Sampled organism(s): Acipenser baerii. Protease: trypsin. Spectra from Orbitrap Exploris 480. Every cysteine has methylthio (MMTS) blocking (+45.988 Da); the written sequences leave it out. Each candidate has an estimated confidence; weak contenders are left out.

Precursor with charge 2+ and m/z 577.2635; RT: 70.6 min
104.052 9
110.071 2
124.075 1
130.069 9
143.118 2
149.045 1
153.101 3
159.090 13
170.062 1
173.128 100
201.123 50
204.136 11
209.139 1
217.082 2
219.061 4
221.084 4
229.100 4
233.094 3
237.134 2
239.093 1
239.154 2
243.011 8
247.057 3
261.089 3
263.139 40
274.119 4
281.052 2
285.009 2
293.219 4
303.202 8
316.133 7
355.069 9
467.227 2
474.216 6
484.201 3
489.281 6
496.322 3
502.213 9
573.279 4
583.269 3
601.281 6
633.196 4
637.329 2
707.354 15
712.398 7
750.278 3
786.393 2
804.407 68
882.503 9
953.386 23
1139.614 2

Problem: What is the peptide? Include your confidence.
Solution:
- SLCPMSWVGK (prob. 99%)

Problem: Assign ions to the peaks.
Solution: a2 (173.128) | y7 (804.407) | b2 (201.123) | y6 (707.354) | imm. W (159.090) | y2 (204.136) | int. PMSW (502.213) | imm. M (104.052) | y3 (303.202) | int. PMS (316.133) | y4 (489.281) | int. PMSWV (601.281) | int. PM (229.100) | int. SW (274.119) | int. CP-CO (219.061) | int. CP (247.057) | y7-H2O (786.393)